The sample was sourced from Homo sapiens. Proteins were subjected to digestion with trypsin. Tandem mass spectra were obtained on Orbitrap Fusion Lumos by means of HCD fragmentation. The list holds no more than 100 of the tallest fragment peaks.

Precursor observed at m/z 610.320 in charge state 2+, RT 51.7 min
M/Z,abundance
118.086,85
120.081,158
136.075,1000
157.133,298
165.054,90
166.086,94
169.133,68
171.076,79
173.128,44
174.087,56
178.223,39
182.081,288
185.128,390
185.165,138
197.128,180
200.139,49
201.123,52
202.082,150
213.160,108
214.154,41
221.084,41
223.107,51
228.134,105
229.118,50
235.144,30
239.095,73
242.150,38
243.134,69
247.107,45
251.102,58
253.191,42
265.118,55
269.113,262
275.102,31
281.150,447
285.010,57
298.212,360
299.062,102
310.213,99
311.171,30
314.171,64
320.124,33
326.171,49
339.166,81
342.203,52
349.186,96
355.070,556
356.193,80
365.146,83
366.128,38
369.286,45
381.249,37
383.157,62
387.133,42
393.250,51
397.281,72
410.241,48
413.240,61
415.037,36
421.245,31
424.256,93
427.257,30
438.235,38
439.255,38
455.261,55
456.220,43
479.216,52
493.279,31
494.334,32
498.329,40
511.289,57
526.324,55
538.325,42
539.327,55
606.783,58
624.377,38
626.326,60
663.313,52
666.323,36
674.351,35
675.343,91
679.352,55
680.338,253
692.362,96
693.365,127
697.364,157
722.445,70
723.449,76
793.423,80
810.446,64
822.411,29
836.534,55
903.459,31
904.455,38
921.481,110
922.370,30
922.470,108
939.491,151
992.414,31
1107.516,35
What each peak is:
  136.08 immonium Y
  281.15 y2
  680.34 b7-NH3
  697.36 b7
  939.49 b9
  921.48 b9-H2O
  922.47 b9-NH3
  118.09 y1
  339.17 b3-NH3
  793.42 b8-NH3
  356.19 b3
  810.45 b8
  314.17 internal ALE
  626.33 b6
  455.26 b4
  679.35 b7-H2O
  214.15 a2
  438.24 b4-NH3
  242.15 b2
Top hit: QINVGNALEYV - confident, 99%
Modified residues: none | Intensity explained: 31% | Measured neutral mass: 1218.625 Da | Residues the ladder does not order: Q1-I2, G5-N6